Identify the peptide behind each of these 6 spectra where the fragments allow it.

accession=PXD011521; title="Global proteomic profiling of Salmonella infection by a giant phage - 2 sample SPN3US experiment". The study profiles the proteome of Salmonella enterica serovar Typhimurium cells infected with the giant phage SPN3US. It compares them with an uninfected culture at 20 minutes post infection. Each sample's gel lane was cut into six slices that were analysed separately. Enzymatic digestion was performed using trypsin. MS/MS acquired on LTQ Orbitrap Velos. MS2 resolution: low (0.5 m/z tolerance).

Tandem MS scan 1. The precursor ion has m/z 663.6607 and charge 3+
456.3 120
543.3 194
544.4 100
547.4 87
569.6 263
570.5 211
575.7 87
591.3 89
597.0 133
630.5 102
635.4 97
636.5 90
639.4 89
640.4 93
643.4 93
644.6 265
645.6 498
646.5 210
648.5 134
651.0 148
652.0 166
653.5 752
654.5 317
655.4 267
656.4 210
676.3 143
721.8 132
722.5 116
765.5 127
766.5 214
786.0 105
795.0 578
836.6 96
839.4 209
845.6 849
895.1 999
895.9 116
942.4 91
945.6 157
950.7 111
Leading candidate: no confident match

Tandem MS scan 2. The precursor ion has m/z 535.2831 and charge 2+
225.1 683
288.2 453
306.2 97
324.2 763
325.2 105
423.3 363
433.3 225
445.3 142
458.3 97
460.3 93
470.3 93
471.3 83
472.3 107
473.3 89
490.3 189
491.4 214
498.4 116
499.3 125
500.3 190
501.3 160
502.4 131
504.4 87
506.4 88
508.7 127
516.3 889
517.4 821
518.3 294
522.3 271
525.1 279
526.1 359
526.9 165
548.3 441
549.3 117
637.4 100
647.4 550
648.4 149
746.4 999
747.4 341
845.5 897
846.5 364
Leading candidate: SHVVVN[Deamidated]GQTK (firm, 98%)
Molecular formula: C45H76N14O16; Theoretical neutral mass: 1068.5564 Da; Cleavages seen: 5 of 9; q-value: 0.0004
Peak identities: 433.3 is y4; 548.3 is y5 +N[Deamidated]; 647.4 is y6 +V; 746.4 is y7 +V; 845.5 is y8 +V; 225.1 is b2 +SH; 324.2 is b3 +V; 423.3 is b4 +V; 522.3 is b5 +V; 637.4 is b6 +N[Deamidated]; 306.2 is b3-H2O; 504.4 is b5-H2O; 526.1 is precursor-H2O++; 549.3 is y5 isotope; 648.4 is y6 isotope; 747.4 is y7 isotope; 846.5 is y8 isotope

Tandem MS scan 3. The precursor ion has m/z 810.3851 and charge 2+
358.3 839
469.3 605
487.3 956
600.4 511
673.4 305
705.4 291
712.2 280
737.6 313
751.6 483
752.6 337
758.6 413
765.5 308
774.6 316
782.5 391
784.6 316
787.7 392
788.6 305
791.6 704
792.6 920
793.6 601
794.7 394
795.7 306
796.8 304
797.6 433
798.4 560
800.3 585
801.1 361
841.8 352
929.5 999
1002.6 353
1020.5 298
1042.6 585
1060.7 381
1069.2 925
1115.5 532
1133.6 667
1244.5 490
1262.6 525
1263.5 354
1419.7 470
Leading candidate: TVDDFIN[Deamidated]DVIEPNK (good, 85%)
Molecular formula: C71H110N16O27; Theoretical neutral mass: 1618.7726 Da; Cleavages seen: 6 of 13; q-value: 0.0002
Peak identities: 358.3 is y3 +PNK; 487.3 is y4 +E; 600.4 is y5 +I; 929.5 is y8 +N[Deamidated]DV; 1042.6 is y9 +I; 1419.7 is y12 +DDF; 1020.5 is b9; 1133.6 is b10 +I; 1262.6 is b11 +E; 673.4 is b6-H2O; 1115.5 is b10-H2O; 1263.5 is b11 isotope

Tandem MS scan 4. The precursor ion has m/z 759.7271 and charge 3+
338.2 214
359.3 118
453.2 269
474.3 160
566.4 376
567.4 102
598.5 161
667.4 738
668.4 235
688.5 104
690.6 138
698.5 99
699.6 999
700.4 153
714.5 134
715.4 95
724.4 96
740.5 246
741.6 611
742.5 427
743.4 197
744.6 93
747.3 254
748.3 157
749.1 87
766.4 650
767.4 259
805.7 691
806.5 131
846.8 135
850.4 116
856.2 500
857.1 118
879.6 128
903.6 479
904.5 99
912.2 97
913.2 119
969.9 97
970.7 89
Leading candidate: ALNYLIHQLESDIVTIDYR picked at isotope +1 (tentative, 40%); else ALNYLIHQ[Deamidated]LESDIVTIDYR (speculative, 25%); else ALN[Deamidated]YLIHQLESDIVTIDYR (speculative, 20%)
Peak identities for the first candidate: 338.2 is y2 +YR; 453.2 is y3 +D; 566.4 is y4 +I; 667.4 is y5 +T; 766.4 is y6 +V; 879.6 is y7 +I; 688.5 is b6; 598.5 is b10++; 699.6 is b12++ +SD; 805.7 is b14++ +IV; 856.2 is b15++ +T; 690.6 is b12-H2O++; 903.6 is b16-H2O++; 567.4 is y4 isotope; 668.4 is y5 isotope; 767.4 is y6 isotope

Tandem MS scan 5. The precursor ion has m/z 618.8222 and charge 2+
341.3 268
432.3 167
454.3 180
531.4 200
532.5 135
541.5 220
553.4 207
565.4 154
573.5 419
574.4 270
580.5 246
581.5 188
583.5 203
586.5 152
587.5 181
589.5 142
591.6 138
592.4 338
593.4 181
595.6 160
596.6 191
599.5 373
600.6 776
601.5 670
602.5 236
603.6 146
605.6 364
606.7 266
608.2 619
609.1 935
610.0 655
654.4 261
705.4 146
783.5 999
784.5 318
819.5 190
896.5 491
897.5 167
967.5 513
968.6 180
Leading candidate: [Acetyl]-LNAIETSYVGK (fair, 70%)
Peak identities: 553.4 is y5; 654.4 is y6 +T; 783.5 is y7 +E; 896.5 is y8 +I; 967.5 is y9 +A; 541.5 is y10++ +N; 341.3 is b3 +[Acetyl]-LNA; 454.3 is b4 +I; 583.5 is b5 +E; 565.4 is b5-H2O; 784.5 is y7 isotope; 897.5 is y8 isotope; 968.6 is y9 isotope

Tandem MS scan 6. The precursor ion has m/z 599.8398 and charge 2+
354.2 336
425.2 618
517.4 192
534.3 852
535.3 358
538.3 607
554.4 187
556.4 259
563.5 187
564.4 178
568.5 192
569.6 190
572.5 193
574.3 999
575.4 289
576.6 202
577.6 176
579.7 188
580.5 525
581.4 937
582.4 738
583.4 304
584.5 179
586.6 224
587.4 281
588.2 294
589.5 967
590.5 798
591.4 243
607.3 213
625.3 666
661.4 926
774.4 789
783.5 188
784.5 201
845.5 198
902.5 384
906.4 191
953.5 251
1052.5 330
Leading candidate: [Delta:H(2)C(2)]-AGAAGAISGSAIVK (fair, 80%)
Peak identities: 517.4 is y5; 574.3 is y6 +G; 661.4 is y7 +S; 774.4 is y8 +I; 845.5 is y9 +A; 902.5 is y10 +G; 354.2 is b5; 425.2 is b6 +A; 538.3 is b7 +I; 625.3 is b8 +S; 953.5 is b12; 1052.5 is b13 +V; 556.4 is y6-H2O; 607.3 is b8-H2O; 575.4 is y6 isotope